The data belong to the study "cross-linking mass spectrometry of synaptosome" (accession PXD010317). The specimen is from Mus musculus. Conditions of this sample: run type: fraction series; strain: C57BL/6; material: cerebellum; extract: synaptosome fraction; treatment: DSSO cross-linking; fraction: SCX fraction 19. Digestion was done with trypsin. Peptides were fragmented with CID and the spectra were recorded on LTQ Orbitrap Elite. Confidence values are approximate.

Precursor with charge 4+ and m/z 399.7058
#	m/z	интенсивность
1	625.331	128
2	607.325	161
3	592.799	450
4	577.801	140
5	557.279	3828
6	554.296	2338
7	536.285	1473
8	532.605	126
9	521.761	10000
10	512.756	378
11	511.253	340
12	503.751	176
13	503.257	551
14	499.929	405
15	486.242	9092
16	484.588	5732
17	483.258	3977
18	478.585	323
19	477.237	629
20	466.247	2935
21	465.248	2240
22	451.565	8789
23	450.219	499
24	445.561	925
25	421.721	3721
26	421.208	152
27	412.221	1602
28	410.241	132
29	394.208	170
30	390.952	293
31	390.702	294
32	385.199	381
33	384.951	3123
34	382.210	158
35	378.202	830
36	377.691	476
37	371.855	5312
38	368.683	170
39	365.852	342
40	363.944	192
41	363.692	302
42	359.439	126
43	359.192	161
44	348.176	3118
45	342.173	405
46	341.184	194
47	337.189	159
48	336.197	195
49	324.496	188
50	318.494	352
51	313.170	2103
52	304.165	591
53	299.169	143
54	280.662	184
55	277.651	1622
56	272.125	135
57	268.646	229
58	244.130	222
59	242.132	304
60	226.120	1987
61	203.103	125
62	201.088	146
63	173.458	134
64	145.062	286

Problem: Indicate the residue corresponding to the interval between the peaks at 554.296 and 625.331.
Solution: The residue mass of alanine (A) is 71.037, which matches the gap of 71.035.

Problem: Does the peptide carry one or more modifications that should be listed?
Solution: No, none to report.

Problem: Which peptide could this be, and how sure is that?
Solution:
* GSVPAAAAESPSMHRK (99%)

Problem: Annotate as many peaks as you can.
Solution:
- 521.761: y9^2
- 486.242: y8^2
- 451.565: y13^3
- 484.588: y14^3
- 371.855: y10^3
- 483.258: b6
- 557.279: y10^2
- 421.721: y7^2
- 348.176: y9^3
- 554.296: b7
- 465.248: b6-18
- 226.120: b3-18
- 277.651: y4-17^2
- 412.221: b5
- 536.285: b7-18
- 378.202: y6^2
- 477.237: y8-18^2
- 592.799: y11^2
- 512.756: y9-18^2
- 511.253: PAAAAE internal
- 363.692: y14^4
- 145.062: b2
- 244.130: b3
- 341.184: b4
- 363.944: y14^4 13C
- 324.496: y8^3
- 394.208: b5-18
- 607.325: b8-18
- 382.210: PAAAA internal
- 201.088: AE internal
- 272.125: AAE internal
- 625.331: b8
- 532.605: p^3